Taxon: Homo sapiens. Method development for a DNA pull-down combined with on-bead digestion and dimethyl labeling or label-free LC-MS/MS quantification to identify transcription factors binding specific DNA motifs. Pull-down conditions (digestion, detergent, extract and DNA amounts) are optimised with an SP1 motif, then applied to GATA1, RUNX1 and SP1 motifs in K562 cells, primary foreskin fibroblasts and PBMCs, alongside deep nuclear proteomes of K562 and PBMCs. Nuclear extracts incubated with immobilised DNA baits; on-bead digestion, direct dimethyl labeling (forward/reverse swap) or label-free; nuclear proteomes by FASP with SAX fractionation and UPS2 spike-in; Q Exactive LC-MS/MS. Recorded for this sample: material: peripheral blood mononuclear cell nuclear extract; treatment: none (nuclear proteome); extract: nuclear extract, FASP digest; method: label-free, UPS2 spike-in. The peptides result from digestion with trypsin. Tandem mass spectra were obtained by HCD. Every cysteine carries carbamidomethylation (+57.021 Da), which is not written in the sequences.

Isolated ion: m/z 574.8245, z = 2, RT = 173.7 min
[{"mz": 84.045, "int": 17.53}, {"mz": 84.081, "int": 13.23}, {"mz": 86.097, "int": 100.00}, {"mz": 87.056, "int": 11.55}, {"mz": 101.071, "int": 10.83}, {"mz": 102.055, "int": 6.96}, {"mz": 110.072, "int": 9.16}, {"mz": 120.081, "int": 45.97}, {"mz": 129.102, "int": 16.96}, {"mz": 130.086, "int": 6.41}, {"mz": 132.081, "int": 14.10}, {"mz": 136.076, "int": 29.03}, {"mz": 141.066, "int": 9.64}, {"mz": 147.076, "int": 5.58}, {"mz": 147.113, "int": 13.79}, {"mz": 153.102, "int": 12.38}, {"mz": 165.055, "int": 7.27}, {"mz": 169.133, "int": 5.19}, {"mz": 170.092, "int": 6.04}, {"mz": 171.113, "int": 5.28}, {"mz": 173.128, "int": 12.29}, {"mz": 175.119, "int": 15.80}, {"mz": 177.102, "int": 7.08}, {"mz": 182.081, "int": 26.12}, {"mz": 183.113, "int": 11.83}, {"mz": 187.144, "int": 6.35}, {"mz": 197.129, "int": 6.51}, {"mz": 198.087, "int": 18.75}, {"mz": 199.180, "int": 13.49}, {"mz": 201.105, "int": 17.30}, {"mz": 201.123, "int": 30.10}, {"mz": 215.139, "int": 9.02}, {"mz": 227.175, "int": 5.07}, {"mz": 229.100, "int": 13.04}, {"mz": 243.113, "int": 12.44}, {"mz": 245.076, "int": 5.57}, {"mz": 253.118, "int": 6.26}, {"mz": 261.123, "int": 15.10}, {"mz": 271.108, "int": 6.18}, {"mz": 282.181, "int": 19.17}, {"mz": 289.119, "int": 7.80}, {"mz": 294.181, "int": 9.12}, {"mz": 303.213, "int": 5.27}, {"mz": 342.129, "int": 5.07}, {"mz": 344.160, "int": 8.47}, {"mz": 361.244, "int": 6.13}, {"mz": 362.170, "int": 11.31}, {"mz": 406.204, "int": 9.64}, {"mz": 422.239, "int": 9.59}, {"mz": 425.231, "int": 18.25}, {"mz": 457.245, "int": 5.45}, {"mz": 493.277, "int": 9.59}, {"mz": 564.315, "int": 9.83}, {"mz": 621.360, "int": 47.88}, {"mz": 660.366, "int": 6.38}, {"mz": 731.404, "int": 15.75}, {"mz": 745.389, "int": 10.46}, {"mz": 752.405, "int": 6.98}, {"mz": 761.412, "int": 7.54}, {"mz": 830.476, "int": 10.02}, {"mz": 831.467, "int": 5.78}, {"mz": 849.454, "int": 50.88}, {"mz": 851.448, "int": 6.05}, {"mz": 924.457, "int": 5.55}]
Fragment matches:
  147.113 y1 +K
  361.244 y3 +TL
  621.360 y5 +PY
  752.405 y6 +M
  849.454 y7 +P
  425.231 y7(2+)
  201.123 b2 +LS
  129.102 y1-H2O
  130.086 y1-NH3
  183.113 b2-H2O
  282.181 b3-H2O
  173.128 a2
  344.160 internal-PYT-H2O
  362.170 internal-PYT
  84.081 K-NH3 immonium
  86.097 L/I immonium
  136.076 Y immonium
Assignment: LSVPMPYTLK, firm
Calculated mass: 1147.6311 Da
Explained intensity: 45%
Backbone bonds with an ion: 6 of 9
Organism: Homo sapiens
Observed mass: 1147.634 Da
Residues whose order the peaks leave open: L1-S2, P6-Y7, T8-L9